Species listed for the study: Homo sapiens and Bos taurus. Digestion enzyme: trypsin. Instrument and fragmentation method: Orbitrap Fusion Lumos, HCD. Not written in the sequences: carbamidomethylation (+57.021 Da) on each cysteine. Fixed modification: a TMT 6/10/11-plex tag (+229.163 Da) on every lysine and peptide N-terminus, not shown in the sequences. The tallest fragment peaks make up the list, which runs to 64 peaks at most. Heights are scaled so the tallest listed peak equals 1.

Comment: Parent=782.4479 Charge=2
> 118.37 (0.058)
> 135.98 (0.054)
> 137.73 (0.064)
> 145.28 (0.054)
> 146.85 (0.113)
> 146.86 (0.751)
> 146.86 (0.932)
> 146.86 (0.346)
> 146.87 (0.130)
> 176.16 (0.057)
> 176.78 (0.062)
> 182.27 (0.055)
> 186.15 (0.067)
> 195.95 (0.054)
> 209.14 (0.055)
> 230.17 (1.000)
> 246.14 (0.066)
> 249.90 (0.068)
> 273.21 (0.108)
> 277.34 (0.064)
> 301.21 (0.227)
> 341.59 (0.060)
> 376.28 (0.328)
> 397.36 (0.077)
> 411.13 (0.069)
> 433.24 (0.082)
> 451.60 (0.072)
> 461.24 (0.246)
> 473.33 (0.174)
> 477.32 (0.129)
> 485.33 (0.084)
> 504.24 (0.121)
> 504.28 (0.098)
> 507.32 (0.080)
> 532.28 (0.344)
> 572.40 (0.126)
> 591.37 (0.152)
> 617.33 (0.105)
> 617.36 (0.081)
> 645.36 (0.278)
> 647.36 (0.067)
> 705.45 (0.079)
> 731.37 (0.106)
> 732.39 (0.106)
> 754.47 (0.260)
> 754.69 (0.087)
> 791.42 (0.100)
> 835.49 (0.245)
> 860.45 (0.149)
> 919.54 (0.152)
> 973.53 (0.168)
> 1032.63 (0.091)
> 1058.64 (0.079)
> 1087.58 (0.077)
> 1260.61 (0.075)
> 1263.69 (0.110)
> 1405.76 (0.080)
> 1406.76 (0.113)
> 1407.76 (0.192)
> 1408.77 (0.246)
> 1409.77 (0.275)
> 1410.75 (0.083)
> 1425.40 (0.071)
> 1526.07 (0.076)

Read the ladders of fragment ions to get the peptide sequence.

Neutral mass 1562.881 Da (precursor m/z 782.4479, 2+).

The y ladder begins at 19.018 (water plus a proton) and is read from the C-terminus:
y1 376.28: +357.26 = K(+229.16)
y2 477.32: +101.04 = T
y3 591.37: +114.05 = N
y? 919.54: +328.17 = a gap of unknown composition
y? 1032.63: +113.09 = L/I
y? 1263.69: +231.06 = a gap (could be A + C(+57.02), in either order)
Difference between MH+ and the last y ion: 300.20 = A with the terminal +229.16

Here is the b series, read from the N-terminus and starting from a proton (1.007):
b1 301.21: +300.20 = A with the terminal +229.16
b2 461.24: +160.03 = C(+57.02)
b3 532.28: +71.04 = A
b4 645.36: +113.08 = L/I
b5 732.39: +87.03 = S
b6 860.45: +128.06 = Q
b7 973.53: +113.08 = L/I
b8 1087.58: +114.05 = N
Gap between the last b ion and the whole peptide (MH+, less water): 458.30 = a gap (could be K(+229.16) + T, in either order)

It matches ACALSQINTK, which is 1562.886 Da by calculation. Telling L from I takes more than these masses.

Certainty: 99%
Fragment matches: 230.17 -> cleaved tag; 273.21 -> a(1); 301.21 -> b(1); 376.28 -> y(1); 433.24 -> a(2); 461.24 -> b(2); 477.32 -> y(2); 504.28 -> a(3); 532.28 -> b(3); 591.37 -> y(3); 617.36 -> a(4); 645.36 -> b(4); 732.39 -> b(5); 860.45 -> b(6); 919.54 -> y(6); 973.53 -> b(7); 1032.63 -> y(7); 1087.58 -> b(8); 1263.69 -> y(9)